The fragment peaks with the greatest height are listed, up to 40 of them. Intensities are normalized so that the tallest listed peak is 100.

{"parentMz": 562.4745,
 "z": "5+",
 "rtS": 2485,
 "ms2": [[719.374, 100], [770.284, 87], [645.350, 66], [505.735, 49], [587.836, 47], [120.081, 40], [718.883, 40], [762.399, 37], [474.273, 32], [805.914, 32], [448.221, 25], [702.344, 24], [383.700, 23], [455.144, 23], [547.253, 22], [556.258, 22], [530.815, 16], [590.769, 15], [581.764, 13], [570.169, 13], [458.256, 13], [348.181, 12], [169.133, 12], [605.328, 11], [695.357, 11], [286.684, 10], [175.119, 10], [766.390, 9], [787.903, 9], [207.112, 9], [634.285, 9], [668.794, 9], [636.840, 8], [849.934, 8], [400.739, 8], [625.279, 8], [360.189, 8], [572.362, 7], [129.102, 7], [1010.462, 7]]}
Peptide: HRVSSQAEDTSSSFDNLFIDRLQR, probability 90%
PTMs: none; Formula: C118H186N38O42; Monoisotopic mass: 2807.3587 Da; Precursor mass error: -8.0 ppm; Explained intensity: 61%; Protein match: DNA-directed RNA polymerase II subunit GRINL1A (POLR2M, P0CAP2); Measured neutral mass: 2807.336 Da
Annotation:
175.119,y1
572.362,y4
286.684,y4^2+
400.739,y6^2+
474.273,y7^2+
530.815,y8^2+
587.836,y9^2+
645.350,y10^2+
718.883,y11^2+
762.399,y12^2+
805.914,y13^2+
695.357,b6
348.181,b6^2+
766.390,b7
383.700,b7^2+
448.221,b8^2+
1010.462,b9
505.735,b9^2+
556.258,b10^2+
636.840,y10-NH3^2+
547.253,b10-H2O^2+
590.769,b11-H2O^2+
634.285,b12-H2O^2+
120.081,imm. F

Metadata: The sample under study is from Homo sapiens. The protease used was trypsin. Spectra were acquired by HCD fragmentation.